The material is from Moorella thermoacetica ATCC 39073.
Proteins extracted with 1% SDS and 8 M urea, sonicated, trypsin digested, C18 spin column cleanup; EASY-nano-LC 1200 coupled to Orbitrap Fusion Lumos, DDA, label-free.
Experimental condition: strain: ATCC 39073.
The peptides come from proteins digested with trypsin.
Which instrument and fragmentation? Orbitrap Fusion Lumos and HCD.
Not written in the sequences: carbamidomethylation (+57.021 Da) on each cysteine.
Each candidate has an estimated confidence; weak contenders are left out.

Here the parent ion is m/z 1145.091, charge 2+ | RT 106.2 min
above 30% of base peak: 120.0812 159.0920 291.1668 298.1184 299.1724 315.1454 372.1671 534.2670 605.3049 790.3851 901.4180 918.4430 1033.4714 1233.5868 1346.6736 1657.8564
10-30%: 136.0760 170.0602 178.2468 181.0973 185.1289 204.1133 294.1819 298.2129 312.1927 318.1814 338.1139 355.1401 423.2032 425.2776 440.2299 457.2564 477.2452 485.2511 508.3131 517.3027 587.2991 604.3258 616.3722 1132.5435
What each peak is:
291.1668	y3
477.2452	y4
534.2670	y5
605.3049	y6
790.3851	y8
918.4430	y9
1033.4714	y10
1132.5435	y11
1233.5868	y12
1346.6736	y13
1657.8564	y16
315.1454	b2
372.1671	b3
485.2511	b4
587.2991	y6-H2O
901.4180	y9-NH3
298.1184	b2-NH3
355.1401	b3-NH3
457.2564	a4
294.1819	internal PTI-H2O
299.1724	internal QGL
312.1927	internal PTI
318.1814	internal GLF
425.2776	internal PTIL
120.0812	immonium F
159.0920	immonium W
Best candidate: WQGLFPTILTVDQGQAGWSGK
Estimated probability: 99%
Modified residues: none | Bonds covered: 14 of 20 | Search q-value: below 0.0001